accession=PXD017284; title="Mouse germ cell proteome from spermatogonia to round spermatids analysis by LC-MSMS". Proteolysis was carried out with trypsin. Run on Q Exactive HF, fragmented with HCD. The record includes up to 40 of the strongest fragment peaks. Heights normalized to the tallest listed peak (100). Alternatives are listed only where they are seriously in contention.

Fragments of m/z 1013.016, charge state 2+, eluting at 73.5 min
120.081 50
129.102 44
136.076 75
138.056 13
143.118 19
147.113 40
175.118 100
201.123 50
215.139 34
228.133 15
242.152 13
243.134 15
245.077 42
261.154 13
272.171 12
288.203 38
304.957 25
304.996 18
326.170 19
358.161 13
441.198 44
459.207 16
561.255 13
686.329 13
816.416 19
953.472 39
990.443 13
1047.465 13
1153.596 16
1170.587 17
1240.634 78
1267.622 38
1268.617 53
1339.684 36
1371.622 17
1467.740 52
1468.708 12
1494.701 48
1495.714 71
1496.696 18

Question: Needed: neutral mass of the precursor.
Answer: 2024.017 Da, the result of (m/z minus 1.00728) times 2.

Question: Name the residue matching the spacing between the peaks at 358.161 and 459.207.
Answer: Gap: 101.046 | Match: threonine (T) | Residue mass: 101.048

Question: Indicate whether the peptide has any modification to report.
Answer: Yes (deamidation on N1).

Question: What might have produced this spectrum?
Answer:
1) N(deam)ELTVQVSSLHAALEQER (near certain, 98%)

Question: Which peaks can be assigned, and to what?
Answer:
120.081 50 unassigned
129.102 44 unassigned
136.076 75 unassigned
138.056 13 unassigned
143.118 19 unassigned
147.113 40 unassigned
175.118 100 y1
201.123 50 unassigned
215.139 34 unassigned
228.133 15 unassigned
242.152 13 unassigned
243.134 15 unassigned
245.077 42 b2
261.154 13 unassigned
272.171 12 unassigned
288.203 38 unassigned
304.957 25 unassigned
304.996 18 unassigned
326.170 19 unassigned
358.161 13 b3
441.198 44 b4-H2O
459.207 16 b4
561.255 13 y4
686.329 13 b6
816.416 19 y7
953.472 39 y8
990.443 13 unassigned
1047.465 13 unassigned
1153.596 16 y10
1170.587 17 unassigned
1240.634 78 y11
1267.622 38 unassigned
1268.617 53 unassigned
1339.684 36 y12
1371.622 17 unassigned
1467.740 52 y13
1468.708 12 unassigned
1494.701 48 unassigned
1495.714 71 unassigned
1496.696 18 unassigned

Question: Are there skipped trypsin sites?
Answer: None present.

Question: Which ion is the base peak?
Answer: The ion y1 accounts for m/z 175.118: the last residue (R), charge 1+.